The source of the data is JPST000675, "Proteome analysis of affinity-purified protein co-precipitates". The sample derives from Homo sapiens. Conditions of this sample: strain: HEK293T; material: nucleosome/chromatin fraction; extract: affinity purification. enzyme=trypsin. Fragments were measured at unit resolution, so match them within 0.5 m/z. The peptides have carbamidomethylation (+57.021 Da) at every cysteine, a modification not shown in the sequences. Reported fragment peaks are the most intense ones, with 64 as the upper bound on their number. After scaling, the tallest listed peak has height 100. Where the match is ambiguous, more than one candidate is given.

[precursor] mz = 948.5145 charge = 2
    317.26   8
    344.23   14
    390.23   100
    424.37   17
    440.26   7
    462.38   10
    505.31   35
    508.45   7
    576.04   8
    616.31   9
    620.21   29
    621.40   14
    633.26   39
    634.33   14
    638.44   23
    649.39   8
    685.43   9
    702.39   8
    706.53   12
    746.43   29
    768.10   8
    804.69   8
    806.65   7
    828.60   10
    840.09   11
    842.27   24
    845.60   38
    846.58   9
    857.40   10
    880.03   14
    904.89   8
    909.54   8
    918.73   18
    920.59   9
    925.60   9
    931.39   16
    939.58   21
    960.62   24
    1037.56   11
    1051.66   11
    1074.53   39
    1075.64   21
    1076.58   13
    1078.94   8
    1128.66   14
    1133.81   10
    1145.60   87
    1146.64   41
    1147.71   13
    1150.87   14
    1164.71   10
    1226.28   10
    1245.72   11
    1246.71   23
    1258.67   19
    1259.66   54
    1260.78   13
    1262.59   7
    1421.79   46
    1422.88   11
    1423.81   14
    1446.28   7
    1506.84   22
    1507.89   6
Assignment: LTFLYLANDVIQN[+0.9840]SKR
Confidence: almost certain, 98%
Mods: deamidation on N13; Chemical formula: C86H138N22O26; Calculated mass: 1895.0153 Da; Mass error: -0.4 ppm; Share of listed intensity explained: 60%; Backbone bonds with an ion: 11 of 15; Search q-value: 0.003; Measured neutral mass: 1895.014 Da; Order taken from the database: L1-F3, S14-R16
What each peak is: y3 = 390.23, y10 = 1145.60, y12 = 1421.79, y10 iso1 = 1146.64, y5 = 633.26, y9 = 1074.53, y7 = 845.60, y4 = 505.31, y6 = 746.43, y8 = 960.62, b11-NH3 = 1246.71, b5 = 638.44, b13 = 1506.84, y9 iso1 = 1075.64, parent-H2O^2 = 939.58, y11 = 1258.67, y5 iso1 = 634.33, b3-H2O = 344.23, b9 = 1051.66, y12 iso1 = 1422.88, b11-H2O = 1245.72, y7 iso1 = 846.58, y5-NH3 = 616.31, y13^2 = 768.10, y12-H2O^2 = 702.39, b13 iso1 = 1507.89